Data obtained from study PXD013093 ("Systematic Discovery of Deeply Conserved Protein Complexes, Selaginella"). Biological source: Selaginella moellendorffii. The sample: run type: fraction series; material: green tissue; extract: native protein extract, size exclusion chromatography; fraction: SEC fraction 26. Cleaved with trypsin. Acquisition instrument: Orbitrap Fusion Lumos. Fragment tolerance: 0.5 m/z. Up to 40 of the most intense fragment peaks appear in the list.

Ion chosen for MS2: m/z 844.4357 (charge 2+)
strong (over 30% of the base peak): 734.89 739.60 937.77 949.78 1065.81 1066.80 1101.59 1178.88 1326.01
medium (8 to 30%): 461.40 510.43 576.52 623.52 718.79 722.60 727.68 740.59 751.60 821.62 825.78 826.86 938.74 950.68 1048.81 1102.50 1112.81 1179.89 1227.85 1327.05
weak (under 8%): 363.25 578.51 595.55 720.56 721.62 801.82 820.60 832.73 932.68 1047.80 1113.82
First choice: YAQFIQVVYDSLNK
Estimated confidence: high, 99%
Modifications: none | Formula: C79H118N18O23 | Theoretical neutral mass: 1686.8617 Da | Cleavages seen: 8 of 13 | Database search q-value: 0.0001 | Precursor neutral mass: 1686.857 Da | Order not shown by the fragments: Y1-A2, S11-K14
Ions assigned: 363.25 is b3, 461.40 is y4, 510.43 is b4, 576.52 is y5, 595.55 is a5, 623.52 is b5, 718.79 is y12-H2O 2+, 722.60 is y6-NH3, 727.68 is y12 2+, 739.60 is y6, 740.59 is y6 13C, 751.60 is b6, 820.60 is y7-H2O, 821.62 is y7-NH3, 832.73 is b7-H2O, 932.68 is b8-NH3, 937.77 is y8, 938.74 is y8 13C, 949.78 is b8, 950.68 is b8 13C, 1047.80 is y9-H2O, 1048.81 is y9-NH3, 1065.81 is y9, 1066.80 is y9 13C, 1112.81 is b9, 1113.82 is b9 13C, 1178.88 is y10, 1179.89 is y10 13C, 1227.85 is b10, 1326.01 is y11, 1327.05 is y11 13C